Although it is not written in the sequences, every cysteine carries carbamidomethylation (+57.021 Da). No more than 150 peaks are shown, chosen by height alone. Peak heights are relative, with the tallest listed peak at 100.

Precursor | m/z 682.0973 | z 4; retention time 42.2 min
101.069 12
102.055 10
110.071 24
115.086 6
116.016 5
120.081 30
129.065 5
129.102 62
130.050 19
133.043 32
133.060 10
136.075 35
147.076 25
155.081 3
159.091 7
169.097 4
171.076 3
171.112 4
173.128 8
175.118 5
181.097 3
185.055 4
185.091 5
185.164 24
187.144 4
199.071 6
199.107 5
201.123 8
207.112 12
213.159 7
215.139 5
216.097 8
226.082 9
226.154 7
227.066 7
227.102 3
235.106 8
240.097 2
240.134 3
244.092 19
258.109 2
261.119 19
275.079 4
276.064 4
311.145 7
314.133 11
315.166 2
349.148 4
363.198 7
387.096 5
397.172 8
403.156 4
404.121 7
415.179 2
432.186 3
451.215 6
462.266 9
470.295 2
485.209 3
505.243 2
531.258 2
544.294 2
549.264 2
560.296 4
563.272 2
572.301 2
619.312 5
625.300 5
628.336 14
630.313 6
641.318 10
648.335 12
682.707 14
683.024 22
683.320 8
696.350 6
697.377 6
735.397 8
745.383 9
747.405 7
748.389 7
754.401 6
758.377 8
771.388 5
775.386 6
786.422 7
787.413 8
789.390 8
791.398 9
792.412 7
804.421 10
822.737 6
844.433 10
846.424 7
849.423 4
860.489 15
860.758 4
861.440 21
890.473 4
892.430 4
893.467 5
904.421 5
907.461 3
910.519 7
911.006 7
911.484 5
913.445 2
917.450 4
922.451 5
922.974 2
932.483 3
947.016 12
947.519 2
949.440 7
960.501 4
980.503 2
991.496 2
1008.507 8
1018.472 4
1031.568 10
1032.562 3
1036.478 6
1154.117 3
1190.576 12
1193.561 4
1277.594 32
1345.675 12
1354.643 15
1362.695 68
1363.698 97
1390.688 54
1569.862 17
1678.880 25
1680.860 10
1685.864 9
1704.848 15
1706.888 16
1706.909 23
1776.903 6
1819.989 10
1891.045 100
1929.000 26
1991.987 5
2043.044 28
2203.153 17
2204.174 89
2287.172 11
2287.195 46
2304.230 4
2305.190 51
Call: LVKEYNIPKENIQHLAPTDTCNQ
Confidence: confident, 99%
Close rivals: none
Chemical formula: C118H189N33O39S; Precursor error: +2.2 ppm; Bonds covered: 12 of 22; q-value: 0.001; Residues the ladder does not order: L1-V2, K3-E4, Y5-N6, P8-Q13, P17-D19
Assignments:
  147.076 y1
  261.119 y2
  213.159 b2
  470.295 b4
  747.405 b6
  860.489 b7
  1569.862 b13
  1706.909 b14
  1819.989 b15
  910.519 b15 2+
  1891.045 b16
  2204.174 b19
  735.397 b19 3+
  2305.190 b20
  129.065 y1-H2O
  130.050 y1-NH3
  244.092 y2-NH3
  404.121 y3-NH3
  2287.195 b20-H2O
  185.164 a2
  314.133 internal PTD
  415.179 internal PTDT
  102.055 immonium E
  110.071 immonium H
  133.043 immonium C(cam)
  136.075 immonium Y

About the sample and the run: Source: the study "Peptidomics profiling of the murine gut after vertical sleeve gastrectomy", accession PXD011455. Taxonomy: Mus musculus. Sample details: extract: 80% acetonitrile supernatant, HLB solid phase extraction, reduced and alkylated peptides. No protease was added before measurement. Mass spectrometer: Q Exactive.